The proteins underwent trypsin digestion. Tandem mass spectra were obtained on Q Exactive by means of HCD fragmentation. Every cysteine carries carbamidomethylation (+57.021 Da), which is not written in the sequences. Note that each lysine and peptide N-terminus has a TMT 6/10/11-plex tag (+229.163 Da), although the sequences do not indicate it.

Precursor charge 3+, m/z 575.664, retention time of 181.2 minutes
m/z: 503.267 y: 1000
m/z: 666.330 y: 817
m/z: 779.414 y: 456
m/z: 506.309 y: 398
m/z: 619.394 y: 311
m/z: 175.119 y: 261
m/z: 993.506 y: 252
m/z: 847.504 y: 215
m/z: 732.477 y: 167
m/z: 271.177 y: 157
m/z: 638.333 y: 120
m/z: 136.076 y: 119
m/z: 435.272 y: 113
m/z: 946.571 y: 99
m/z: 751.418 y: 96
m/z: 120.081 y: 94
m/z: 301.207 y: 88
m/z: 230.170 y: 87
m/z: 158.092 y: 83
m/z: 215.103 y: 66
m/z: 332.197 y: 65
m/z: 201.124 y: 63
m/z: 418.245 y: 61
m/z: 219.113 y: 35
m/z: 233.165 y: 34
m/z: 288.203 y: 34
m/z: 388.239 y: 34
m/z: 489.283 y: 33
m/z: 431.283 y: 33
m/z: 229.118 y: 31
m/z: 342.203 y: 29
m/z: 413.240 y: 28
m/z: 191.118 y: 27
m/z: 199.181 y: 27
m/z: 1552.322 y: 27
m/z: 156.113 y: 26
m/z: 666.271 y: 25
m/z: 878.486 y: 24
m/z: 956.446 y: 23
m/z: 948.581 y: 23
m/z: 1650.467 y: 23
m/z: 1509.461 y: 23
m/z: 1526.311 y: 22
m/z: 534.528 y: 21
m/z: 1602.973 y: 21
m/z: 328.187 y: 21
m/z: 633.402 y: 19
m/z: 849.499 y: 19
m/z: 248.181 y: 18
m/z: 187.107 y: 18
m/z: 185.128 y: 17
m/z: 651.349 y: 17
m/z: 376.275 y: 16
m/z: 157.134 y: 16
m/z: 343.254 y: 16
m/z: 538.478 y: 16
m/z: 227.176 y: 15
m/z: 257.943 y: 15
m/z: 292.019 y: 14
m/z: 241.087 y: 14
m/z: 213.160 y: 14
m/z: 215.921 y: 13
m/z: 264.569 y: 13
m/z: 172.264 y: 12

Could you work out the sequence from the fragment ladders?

The precursor's neutral mass is 1723.970 Da, given m/z 575.664 and charge 3+.

y ions: C-terminus first, starting mass water plus a proton (19.018):
y1 175.119: +156.101 = R
y2 288.203: +113.084 = L/I
y3 435.272: +147.069 = F
y4 506.309: +71.037 = A
y5 619.394: +113.085 = L/I
y6 732.477: +113.083 = L/I
y7 847.504: +115.027 = D
y8 946.571: +99.067 = V
The gap from the last y ion to the whole peptide (MH+) is 778.41, which corresponds to a gap, left open

Beginning at a proton (1.007), read the b ions from the N-terminus:
b1 301.207: +300.200 = A with the terminal +229.16
b2 388.239: +87.032 = S
b3 503.267: +115.028 = D
b4 666.330: +163.063 = Y
b5 779.414: +113.084 = L/I
b6 878.486: +99.072 = V
b7 993.506: +115.020 = D

The peptide in the match is ASDYLVDLIAFLR, at 1723.971 Da by calculation. The ladders do not distinguish L from I.

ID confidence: 0.99
Fragment matches: F immonium (120.081) | Y immonium (136.076) | int. IA-CO (157.134) | y1-NH3 (158.092) | y1 (175.119) | int. IA (185.128) | int. VD-CO (187.107) | int. AF-CO (191.118) | int. LI-CO (199.181) | int. DL-CO (201.124) | int. LV (213.160) | int. VD (215.103) | int. AF (219.113) | int. LI (227.176) | int. DL (229.118) | cleaved tag (230.170) | y2-NH3 (271.177) | y2 (288.203) | b1 (301.207) | int. LVD (328.187) | int. IAF (332.197) | int. DLI (342.203) | b2 (388.239) | int. DLIA (413.240) | y3-NH3 (418.245) | y3 (435.272) | y4-NH3 (489.283) | b3 (503.267) | y4 (506.309) | y5 (619.394) | a4 (638.333) | b4 (666.330) | y6 (732.477) | a5 (751.418) | b5 (779.414) | y7 (847.504) | b6 (878.486) | y8 (946.571) | b7 (993.506)